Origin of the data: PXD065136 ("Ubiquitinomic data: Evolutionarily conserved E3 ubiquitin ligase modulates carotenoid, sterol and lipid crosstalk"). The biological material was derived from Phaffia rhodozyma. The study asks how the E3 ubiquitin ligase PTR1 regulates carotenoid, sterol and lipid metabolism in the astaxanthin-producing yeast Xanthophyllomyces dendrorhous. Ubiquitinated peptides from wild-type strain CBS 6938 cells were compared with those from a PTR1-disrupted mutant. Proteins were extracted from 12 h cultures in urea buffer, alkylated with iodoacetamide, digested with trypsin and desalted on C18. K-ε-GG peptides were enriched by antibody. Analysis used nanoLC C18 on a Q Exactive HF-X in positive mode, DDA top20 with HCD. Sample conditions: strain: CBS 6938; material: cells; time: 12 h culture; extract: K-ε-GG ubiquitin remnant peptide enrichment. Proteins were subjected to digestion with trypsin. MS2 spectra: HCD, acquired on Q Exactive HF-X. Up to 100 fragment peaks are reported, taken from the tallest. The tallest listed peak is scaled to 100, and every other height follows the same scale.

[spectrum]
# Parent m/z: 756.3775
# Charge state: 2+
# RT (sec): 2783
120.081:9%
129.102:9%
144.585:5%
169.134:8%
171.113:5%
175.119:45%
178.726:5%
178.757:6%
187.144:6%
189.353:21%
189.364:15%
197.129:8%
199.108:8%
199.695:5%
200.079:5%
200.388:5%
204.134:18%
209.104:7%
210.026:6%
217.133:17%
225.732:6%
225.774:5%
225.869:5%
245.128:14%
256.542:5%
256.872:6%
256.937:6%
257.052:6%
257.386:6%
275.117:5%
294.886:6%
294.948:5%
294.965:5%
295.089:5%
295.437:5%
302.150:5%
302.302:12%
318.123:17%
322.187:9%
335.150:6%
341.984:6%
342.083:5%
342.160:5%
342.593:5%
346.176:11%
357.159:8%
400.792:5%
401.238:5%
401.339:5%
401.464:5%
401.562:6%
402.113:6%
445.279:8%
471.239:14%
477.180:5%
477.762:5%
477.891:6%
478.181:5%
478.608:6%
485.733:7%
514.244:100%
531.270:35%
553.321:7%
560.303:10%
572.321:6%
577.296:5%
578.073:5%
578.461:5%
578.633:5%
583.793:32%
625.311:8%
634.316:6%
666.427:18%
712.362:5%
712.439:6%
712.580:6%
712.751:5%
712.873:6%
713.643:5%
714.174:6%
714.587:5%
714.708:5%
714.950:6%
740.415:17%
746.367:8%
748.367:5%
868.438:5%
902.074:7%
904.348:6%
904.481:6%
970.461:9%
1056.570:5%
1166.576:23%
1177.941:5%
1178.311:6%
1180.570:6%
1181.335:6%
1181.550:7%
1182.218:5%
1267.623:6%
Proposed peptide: FPTPVSHADDLQGK
Posterior probability: 0.99
Bonds covered: 8 of 13
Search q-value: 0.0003
Protein match: Ribosomal protein (A0A0F7SE76)
Protein positions: 136-149
Measured neutral mass: 1510.740 Da
Stretches of unproven order: F1-P2, P4-V5, S6-H7, A8-D9, G13-K14
Identified fragments: y11²⁺ 583.793, y11 1166.576, y2 204.134, a2 217.133, b2 245.128, b3 346.176, y5 560.303, y9 970.461, immonium F 120.081, y1-H2O 129.102, y4 445.279, y12-H2O²⁺ 625.311, y7 746.367, y9²⁺ 485.733, y12²⁺ 634.316, y12 1267.623, b11 1180.570